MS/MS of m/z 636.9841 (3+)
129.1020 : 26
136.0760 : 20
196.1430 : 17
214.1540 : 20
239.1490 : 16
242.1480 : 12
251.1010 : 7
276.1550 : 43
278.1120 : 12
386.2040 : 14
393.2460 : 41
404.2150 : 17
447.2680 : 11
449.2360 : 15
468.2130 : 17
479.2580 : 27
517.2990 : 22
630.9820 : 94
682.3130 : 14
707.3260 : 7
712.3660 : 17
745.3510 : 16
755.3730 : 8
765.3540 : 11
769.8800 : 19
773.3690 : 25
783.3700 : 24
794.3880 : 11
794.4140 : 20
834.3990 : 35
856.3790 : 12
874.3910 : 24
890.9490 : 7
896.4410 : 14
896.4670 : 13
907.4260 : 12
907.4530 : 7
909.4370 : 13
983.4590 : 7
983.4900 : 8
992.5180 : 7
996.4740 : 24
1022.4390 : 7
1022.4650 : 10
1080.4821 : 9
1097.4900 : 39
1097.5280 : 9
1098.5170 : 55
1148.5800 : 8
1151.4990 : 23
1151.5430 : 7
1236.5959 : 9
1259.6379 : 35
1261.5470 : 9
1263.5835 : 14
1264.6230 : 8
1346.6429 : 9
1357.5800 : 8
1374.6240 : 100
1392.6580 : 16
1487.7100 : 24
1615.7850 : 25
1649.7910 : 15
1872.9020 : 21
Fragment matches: immonium Y at 136.0760 | a2 at 214.1540 | b2 at 242.1480 | y2 at 276.1550 | internal YN at 278.1120 | y3-H2O at 386.2040 | y3 at 404.2150 | b4-H2O at 468.2130 | y4 at 517.2990 | prec-H2O+++ at 630.9820 | b6-NH3 at 682.3130 | y12++ at 712.3660 | y13++ at 769.8800 | b7-NH3 at 783.3700 | y6 at 794.4140 | y14++ at 834.3990 | y15++ at 890.9490 | b8-NH3 at 896.4410 | y7 at 909.4370 | b9-NH3 at 983.4900 | y8 at 996.4740 | b10-H2O at 1097.5280 | b10-NH3 at 1098.5170 | b11-NH3 at 1261.5470 | b12-H2O at 1374.6240 | b12 at 1392.6580 | b13-H2O at 1487.7100 | b14-H2O at 1615.7850 | y14-H2O at 1649.7910
Peptide: QLEDGRTLSDYNIQKE - almost certain, 99%
PTMs: none | Formula: C80H129N23O31 | Error: +4.2 ppm | Explained intensity: 58% | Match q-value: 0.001 | Order not fixed by the main ion series: G5-L8, Y11-N12, K15-E16

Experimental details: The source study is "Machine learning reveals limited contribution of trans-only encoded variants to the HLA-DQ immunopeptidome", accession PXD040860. Sample origin: Homo sapiens. Recorded for this sample: run type: fraction series; strain: IHW09060; material: HLA-homozygous B lymphoblastoid cells; medium: RPMI with 15% fetal bovine serum and sodium pyruvate; extract: HLA-DQ-bound peptides (SPVL3 antibody affinity eluate); fraction: RP-HPLC fraction 18. The spectra come from peptides that were not subjected to protease digestion. Acquisition was done on TripleTOF 5600.